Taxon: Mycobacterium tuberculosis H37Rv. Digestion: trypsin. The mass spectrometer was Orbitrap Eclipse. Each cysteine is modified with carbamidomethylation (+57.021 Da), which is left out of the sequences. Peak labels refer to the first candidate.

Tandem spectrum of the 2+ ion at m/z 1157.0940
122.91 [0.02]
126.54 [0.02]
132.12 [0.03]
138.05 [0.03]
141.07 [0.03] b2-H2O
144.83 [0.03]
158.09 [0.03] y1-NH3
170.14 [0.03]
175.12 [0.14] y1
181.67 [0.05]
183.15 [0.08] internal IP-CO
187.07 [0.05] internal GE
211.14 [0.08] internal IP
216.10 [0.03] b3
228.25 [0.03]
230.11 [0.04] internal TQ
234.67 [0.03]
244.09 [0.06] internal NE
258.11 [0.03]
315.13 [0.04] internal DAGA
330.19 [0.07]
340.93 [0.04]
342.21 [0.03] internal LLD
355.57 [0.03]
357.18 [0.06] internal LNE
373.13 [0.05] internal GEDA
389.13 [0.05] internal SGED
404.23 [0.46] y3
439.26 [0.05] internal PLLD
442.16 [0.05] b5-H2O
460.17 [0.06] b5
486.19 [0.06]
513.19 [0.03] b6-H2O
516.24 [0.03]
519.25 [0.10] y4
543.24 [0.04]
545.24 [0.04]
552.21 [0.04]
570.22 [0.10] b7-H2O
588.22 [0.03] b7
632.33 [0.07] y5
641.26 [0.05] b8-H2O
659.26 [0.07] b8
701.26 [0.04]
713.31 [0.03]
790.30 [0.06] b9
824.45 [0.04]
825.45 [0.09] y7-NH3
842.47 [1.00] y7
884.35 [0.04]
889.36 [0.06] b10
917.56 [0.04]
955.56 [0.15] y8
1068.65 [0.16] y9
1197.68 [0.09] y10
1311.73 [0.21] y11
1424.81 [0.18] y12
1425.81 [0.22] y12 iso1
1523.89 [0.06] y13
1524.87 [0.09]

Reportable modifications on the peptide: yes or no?
Negative.

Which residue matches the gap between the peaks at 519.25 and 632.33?
The two peaks differ by 113.08; this matches leucine or isoleucine (L/I), residue mass 113.08.

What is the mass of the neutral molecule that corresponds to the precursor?
Computed: 2312.173 Da. Method: (m/z − 1.00728) × 2.

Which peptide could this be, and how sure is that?
ASGEDAGAMVLNELIPLLDTQR
Probability: 0.99